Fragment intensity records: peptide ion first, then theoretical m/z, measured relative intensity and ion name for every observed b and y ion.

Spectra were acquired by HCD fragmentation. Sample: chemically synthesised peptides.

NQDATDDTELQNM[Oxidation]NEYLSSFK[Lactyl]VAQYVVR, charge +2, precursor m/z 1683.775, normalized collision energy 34
175.119, 41 [y1]
243.109, 33 [b2]
274.187, 17 [y2]
373.256, 21 [y3]
536.319, 26 [y4]
664.378, 47 [y5]
735.415, 100 [y6]
834.483, 40 [y7]
1034.599, 62 [y8]
1181.668, 36 [y9]
1268.700, 52 [y10]
1355.732, 99 [y11]
1468.816, 38 [y12]
1631.879, 28 [y13]

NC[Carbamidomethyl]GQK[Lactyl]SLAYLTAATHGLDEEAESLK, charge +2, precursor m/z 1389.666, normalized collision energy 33
147.113, 27 [y1]
332.102, 75 [b3]
347.229, 45 [y3]
476.271, 23 [y4]
547.309, 33 [y5]
664.820, 21 [y12++]
805.394, 36 [y7]
920.421, 33 [y8]
1090.526, 75 [y10]
1227.585, 64 [y11]
1328.633, 65 [y12]
1399.670, 44 [y13]
1470.707, 44 [y14]
1571.755, 100 [y15]
1684.839, 45 [y16]
1847.902, 33 [y17]

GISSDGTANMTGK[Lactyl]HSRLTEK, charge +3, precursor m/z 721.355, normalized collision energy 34
147.113, 35 [y1]
171.113, 3 [b2]
258.145, 6 [b3]
276.155, 5 [y2]
377.203, 5 [y3]
490.287, 4 [y4]
934.393, 60 [b10]
1035.441, 23 [b11]
1092.463, 100 [b12]

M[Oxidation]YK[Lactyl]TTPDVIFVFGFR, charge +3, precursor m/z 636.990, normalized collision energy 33
175.119, 17 [y1]
311.106, 2 [b2]
322.187, 3 [y2]
379.209, 21 [y3]
463.202, 2 [b7++]
511.222, 33 [b3]
512.736, 5 [b8++]
526.277, 67 [y4]
612.270, 7 [b4]
625.346, 58 [y5]
713.317, 14 [b5]
772.414, 100 [y6]
885.498, 23 [y7]
925.397, 23 [b7]
984.567, 3 [y8]
1024.466, 17 [b8]
1099.594, 2 [y9]
1137.550, 5 [b9]

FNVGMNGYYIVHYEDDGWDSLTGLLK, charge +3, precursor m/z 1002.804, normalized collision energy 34
147.113, 46 [y1]
187.144, 27 [y3++]
260.197, 38 [y2]
262.119, 100 [b2]
373.281, 18 [y3]
846.493, 15 [y8]
1172.560, 16 [y20++]
1611.754, 17 [y14]
1748.813, 15 [y15]

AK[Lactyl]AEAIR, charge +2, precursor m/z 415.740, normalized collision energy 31
175.119, 17 [y1]
272.160, 25 [b2]
288.203, 2 [y2]
343.198, 6 [b3]
359.240, 10 [y3]
380.222, 12 [y6++]
472.240, 1 [b4]
488.283, 19 [y4]
543.277, 1 [b5]
559.320, 100 [y5]
759.436, 5 [y6]

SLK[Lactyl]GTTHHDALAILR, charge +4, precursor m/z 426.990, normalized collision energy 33
175.119, 74 [y1]
201.123, 23 [b2]
201.147, 3 [y3++]
288.203, 87 [y2]
350.505, 7 [b9+++]
401.239, 17 [b3]
401.287, 78 [y3]
454.769, 6 [y8++]
467.741, 4 [b8++]
472.324, 100 [y4]
525.254, 35 [b9++]
560.773, 32 [b10++]
573.823, 9 [y10++]
585.408, 13 [y5]
617.315, 7 [b11++]
624.346, 5 [y11++]
652.857, 4 [y12++]
656.445, 8 [y6]
771.472, 13 [y7]
797.415, 4 [b7]
908.531, 11 [y8]

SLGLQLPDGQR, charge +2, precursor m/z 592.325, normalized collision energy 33
175.119, 9 [y1]
201.123, 24 [b2]
258.145, 46 [b3]
286.643, 5 [y5++]
303.178, 1 [y2]
360.199, 40 [y3]
371.229, 7 [b4]
475.226, 4 [y4]
499.287, 4 [b5]
572.279, 100 [y5]
612.372, 2 [b6]
685.363, 49 [y6]
813.421, 50 [y7]
926.505, 7 [y8]
983.527, 52 [y9]
1096.611, 1 [y10]

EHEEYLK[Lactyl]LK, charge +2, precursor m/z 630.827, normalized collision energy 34
147.113, 100 [y1]
260.197, 37 [y2]
267.109, 68 [b2]
396.151, 26 [b3]
460.313, 29 [y3]
525.194, 6 [b4]
566.306, 35 [y8++]
573.397, 18 [y4]
688.257, 8 [b5]
736.460, 25 [y5]
801.341, 11 [b6]
865.503, 38 [y6]
994.546, 60 [y7]

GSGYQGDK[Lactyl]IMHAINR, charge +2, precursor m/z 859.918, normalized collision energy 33
145.061, 2 [b2]
175.119, 29 [y1]
202.082, 3 [b3]
289.162, 26 [y2]
365.146, 9 [b4]
402.246, 18 [y3]
473.283, 47 [y4]
493.204, 4 [b5]
527.795, 4 [y8++]
610.342, 52 [y5]
613.819, 14 [y10++]
677.848, 8 [y11++]
741.382, 82 [y6]
759.380, 13 [y12++]
787.891, 8 [y13++]
831.407, 3 [y14++]
854.466, 40 [y7]
865.369, 6 [b8]
1054.583, 42 [y8]
1169.609, 19 [y9]
1226.631, 100 [y10]
1317.589, 10 [b12]
1354.690, 33 [y11]
1430.673, 4 [b13]
1517.753, 3 [y12]

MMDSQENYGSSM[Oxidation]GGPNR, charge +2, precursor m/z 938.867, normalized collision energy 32
175.119, 21 [y1]
263.088, 13 [b2]
378.115, 24 [b3]
386.215, 1 [y3]
439.693, 4 [y9++]
465.147, 10 [b4]
500.258, 24 [y5]
593.206, 1 [b5]
722.248, 9 [b6]
734.325, 1 [y7]
821.357, 6 [y8]
878.378, 100 [y9]
1041.442, 15 [y10]
1155.485, 12 [y11]
1284.527, 7 [y12]
1412.586, 1 [y13]

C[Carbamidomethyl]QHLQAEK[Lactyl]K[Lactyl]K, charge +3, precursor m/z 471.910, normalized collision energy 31
147.113, 29 [y1]
274.176, 15 [y3++]
289.096, 1 [b2]
338.697, 6 [y4++]
347.229, 78 [y2]
374.216, 11 [y5++]
438.245, 3 [y6++]
494.787, 2 [y7++]
547.345, 100 [y3]
563.317, 11 [y8++]
627.346, 3 [y9++]
634.309, 1 [b9++]
676.388, 57 [y4]
747.425, 95 [y5]
875.483, 13 [y6]
988.567, 6 [y7]
1125.626, 1 [y8]

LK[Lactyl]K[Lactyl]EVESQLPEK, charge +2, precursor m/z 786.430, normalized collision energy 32
147.113, 21 [y1]
276.155, 4 [y2]
314.207, 55 [b2]
351.195, 3 [y6++]
373.208, 100 [y3]
486.292, 27 [y4]
514.324, 23 [b3]
614.351, 2 [y5]
629.830, 3 [y10++]
643.366, 15 [b4]
701.383, 17 [y6]
729.888, 10 [y11++]
742.435, 3 [b5]
830.425, 26 [y7]
871.477, 1 [b6]
929.494, 9 [y8]
1058.536, 40 [y9]
1086.568, 8 [b8]
1258.652, 51 [y10]
1458.769, 1 [y11]